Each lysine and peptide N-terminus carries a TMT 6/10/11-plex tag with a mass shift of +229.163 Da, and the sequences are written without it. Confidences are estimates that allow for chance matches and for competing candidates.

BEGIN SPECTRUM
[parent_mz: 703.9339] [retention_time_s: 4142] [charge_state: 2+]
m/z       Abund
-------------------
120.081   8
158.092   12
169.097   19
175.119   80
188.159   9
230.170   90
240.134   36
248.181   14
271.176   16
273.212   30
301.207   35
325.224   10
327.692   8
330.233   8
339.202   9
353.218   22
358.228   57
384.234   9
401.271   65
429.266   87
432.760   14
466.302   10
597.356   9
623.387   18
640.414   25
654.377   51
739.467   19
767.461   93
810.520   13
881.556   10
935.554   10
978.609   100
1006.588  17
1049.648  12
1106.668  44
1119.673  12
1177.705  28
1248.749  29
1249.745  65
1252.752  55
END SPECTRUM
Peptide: AGAPAGLPAALLR - 99%
Formula: C61[13C]4H112N17[15N]O16 | Monoisotopic mass: 1405.8608 Da | Precursor error: -5.4 ppm | From protein: Succinate-semialdehyde dehydrogenase, mitochondrial (ALDH5A1, A0A9L0SUE2) | Protein's organism: Equus caballus | Measured neutral mass: 1405.853 Da | Peptide ends: one end was not made by the enzyme | Order not shown by the fragments: P8-A9
Ions assigned: y1 +R (175.12); y6 (640.41); y8 +GL (810.52); y9 +A (881.56); y10 +P (978.61); y11 +A (1049.65); y12 +G (1106.67); b1 +A (301.21); b2 +G (358.23); b3 +A (429.27); b5 +PA (597.36); b6 +G (654.38); b7 +L (767.46); b9 +PA (935.55); b10 +A (1006.59); b11 +L (1119.67); y1-NH3 (158.09); y2-NH3 (271.18); y6-NH3 (623.39); a1 (273.21); a2 (330.23); a3 (401.27); a7 (739.47); AP internal (169.10); APA internal (240.13); PAGL internal (339.20); LPAA internal (353.22); PAALL internal (466.30); cleaved tag (230.17)

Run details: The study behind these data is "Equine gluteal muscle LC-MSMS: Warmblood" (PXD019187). Source species: Equus caballus. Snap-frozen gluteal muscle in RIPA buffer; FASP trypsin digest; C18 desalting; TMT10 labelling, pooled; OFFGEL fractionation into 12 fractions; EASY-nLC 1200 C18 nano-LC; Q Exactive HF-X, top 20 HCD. Conditions of this sample: strain: Warmblood; material: gluteus medius muscle; mixed groups: myofibrillar myopathy and control horses in one TMT10 set; extract: RIPA buffer protein extract, tryptic peptides. Enzymatic digestion was performed using trypsin.